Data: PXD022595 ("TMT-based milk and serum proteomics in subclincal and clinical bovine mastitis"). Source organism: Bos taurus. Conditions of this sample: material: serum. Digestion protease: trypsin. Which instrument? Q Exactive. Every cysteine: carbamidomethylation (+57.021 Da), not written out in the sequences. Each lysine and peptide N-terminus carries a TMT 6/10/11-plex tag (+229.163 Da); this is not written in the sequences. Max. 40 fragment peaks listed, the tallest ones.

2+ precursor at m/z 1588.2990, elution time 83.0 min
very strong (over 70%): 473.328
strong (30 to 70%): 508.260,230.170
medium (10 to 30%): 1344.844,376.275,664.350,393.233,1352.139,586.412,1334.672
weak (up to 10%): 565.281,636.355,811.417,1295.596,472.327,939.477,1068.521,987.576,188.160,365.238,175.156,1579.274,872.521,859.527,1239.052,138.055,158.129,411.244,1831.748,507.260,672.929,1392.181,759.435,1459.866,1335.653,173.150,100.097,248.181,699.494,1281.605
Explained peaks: 376.275: y1 +K, 473.328: y2 +P, 586.412: y3 +L, 699.494: y4 +L, 859.527: y5 +C, 987.576: y7 +GA, 1344.844: y8 +K, 1459.866: y9 +D, 1334.672: y19(2+), 1392.181: y20(2+) +N[Deamidated], 393.233: b1 +Y, 508.260: b2 +N[Deamidated], 565.281: b3 +G, 664.350: b4 +V, 811.417: b5 +F, 939.477: b6 +Q, 1068.521: b7 +E, 1831.748: b13, 1239.052: b17(2+), 1295.596: b18(2+) +L, 1352.139: b19(2+) +L, 365.238: a1, 636.355: a4, 230.170: intact tag
Candidates: {"YN[Deamidated]GVFQECCQAEDKGACLLPK": "99%"}
Modifications: deamidation on N2
Formula: C129[13C]12H222N31[15N]3O42S3
Calculated monoisotopic mass: 3174.5757 Da
Precursor mass error: +2.5 ppm
Explained intensity: 85%
Backbone bonds with an ion: 15 of 20
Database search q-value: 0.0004
Protein match: Albumin (ALB, P02769)
Location: 184-204
Measured neutral mass: 3174.583 Da
Stretches of unproven order: C8-E12, G15-A16